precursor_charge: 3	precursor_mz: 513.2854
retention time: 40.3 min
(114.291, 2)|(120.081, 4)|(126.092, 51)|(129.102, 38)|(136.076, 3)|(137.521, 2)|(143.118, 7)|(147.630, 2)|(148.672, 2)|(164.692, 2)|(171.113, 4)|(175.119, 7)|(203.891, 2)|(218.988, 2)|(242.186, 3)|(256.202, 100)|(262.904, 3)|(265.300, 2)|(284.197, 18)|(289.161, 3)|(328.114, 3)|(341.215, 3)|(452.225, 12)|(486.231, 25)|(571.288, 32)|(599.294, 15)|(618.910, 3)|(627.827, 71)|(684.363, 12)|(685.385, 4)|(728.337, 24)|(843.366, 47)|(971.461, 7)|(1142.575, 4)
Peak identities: 120.081 -> immonium F, 136.076 -> immonium Y, 143.118 -> a1, 171.113 -> b1, 175.119 -> y1, 242.186 -> internal LK, 256.202 -> a2, 284.197 -> b2, 289.161 -> y2, 452.225 -> y3, 486.231 -> y7++, 571.288 -> y9++, 599.294 -> y4, 627.827 -> y10++, 684.363 -> y11++, 728.337 -> y5, 843.366 -> y6, 971.461 -> y7
Plausible peptides:
* [Acetyl]-KIIGLKDEFYNR: 99%
Modifications: acetylation on the N-terminus
Formula: C71H112N18O20
From protein: Serine/threonine-protein phosphatase 4 regulatory subunit 3A (PPP4R3A, Q6IN85)
Measured neutral mass: 1536.834 Da

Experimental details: Source organism: Homo sapiens. Proteins were cut into peptides with trypsin. Fragmentation type: HCD.